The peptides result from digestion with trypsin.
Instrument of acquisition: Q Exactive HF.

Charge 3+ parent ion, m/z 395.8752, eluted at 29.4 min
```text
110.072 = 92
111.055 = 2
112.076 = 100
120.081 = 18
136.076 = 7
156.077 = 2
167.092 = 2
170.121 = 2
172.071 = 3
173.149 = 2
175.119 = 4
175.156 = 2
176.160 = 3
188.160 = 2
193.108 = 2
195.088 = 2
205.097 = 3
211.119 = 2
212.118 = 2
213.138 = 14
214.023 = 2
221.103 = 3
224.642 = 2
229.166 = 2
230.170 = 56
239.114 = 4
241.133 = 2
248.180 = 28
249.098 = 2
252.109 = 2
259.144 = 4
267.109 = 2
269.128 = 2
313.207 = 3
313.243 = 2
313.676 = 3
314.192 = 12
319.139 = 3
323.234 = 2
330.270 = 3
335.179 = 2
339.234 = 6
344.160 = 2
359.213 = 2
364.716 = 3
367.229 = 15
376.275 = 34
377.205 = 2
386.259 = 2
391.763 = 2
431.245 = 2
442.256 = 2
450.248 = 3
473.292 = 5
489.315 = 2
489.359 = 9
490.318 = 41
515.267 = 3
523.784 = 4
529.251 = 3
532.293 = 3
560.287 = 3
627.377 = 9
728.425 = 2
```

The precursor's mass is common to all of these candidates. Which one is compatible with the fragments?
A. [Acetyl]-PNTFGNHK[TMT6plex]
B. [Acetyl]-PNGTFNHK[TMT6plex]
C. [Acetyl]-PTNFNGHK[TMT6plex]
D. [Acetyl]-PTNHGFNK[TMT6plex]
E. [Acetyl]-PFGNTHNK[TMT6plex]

[Acetyl]-PFGNTHNK[TMT6plex], choice E. b and y ion matches: 4 for A, 4 for B, 2 for C, 3 for D and 9 for E.

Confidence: 0.99
Assigned peaks:
- imm. H, 110.072
- a1+, 112.076
- imm. F, 120.081
- GN internal, 172.071
- FG internal, 205.097
- TH-CO internal, 211.119
- TH-H2O internal, 221.103
- whole tag, 230.170
- TH internal, 239.114
- HN internal, 252.109
- a2+, 259.144
- b2-H2O+, 269.128
- y3++, 314.192
- FGN internal, 319.139
- b3+, 344.160
- y4++, 364.716
- y1+, 376.275
- y6++, 450.248
- y2-NH3+, 473.292
- y2+, 490.318
- y7-NH3++, 515.267
- y7++, 523.784
- y3+, 627.377
- y4+, 728.425